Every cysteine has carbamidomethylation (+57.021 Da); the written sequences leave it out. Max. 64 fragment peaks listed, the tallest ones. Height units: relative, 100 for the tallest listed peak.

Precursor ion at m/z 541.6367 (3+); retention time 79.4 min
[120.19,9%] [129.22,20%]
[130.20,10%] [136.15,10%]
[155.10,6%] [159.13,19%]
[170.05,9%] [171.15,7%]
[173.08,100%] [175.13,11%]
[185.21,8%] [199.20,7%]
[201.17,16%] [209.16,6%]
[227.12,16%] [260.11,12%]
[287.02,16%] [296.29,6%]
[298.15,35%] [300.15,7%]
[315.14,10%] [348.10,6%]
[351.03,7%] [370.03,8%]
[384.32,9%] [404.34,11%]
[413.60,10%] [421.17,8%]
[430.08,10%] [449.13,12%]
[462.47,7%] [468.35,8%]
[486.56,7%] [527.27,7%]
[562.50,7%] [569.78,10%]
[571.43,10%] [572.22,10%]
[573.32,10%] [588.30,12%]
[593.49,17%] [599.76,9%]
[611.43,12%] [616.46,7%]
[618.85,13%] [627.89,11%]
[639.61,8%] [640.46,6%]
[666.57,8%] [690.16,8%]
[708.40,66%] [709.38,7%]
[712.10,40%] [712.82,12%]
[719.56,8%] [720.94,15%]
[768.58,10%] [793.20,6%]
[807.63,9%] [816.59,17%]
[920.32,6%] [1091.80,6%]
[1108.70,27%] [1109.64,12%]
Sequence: SLWKGPFVDGYLLK
Reliability: near certain
Modifications: none
Calculated mass: 1621.8868 Da
Error: +0.9 ppm
Explained intensity: 51%
Source protein: Small ribosomal subunit protein uS19 (rpsS, A9W4Q5)
Residues: 4-17
Neutral mass: 1621.888 Da
Residues whose order the peaks leave open: P6-F7, G10-L12, L13-K14
Assignments:
- 173.08: a2
- 708.40: y6
- 712.10: y12^2
- 1108.70: y10
- 129.22: y1-18
- 159.13: imm. W
- 593.49: y5
- 816.59: b7
- 201.17: b2
- 287.02: b5^2
- 618.85: y11^2
- 260.11: y2
- 1109.64: y10+i
- 404.34: y7^2
- 136.15: imm. Y
- 768.58: y13^2
- 807.63: y7
- 120.19: imm. F
- 709.38: y6+i

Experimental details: The sample under study is from Methylorubrum extorquens PA1. Recorded for this sample: strain: PA1; material: bacterial cells. Peptides were generated by digestion with trypsin. Spectra from Orbitrap Fusion, fragmentation method HCD. MS2 resolution: low (0.5 m/z tolerance).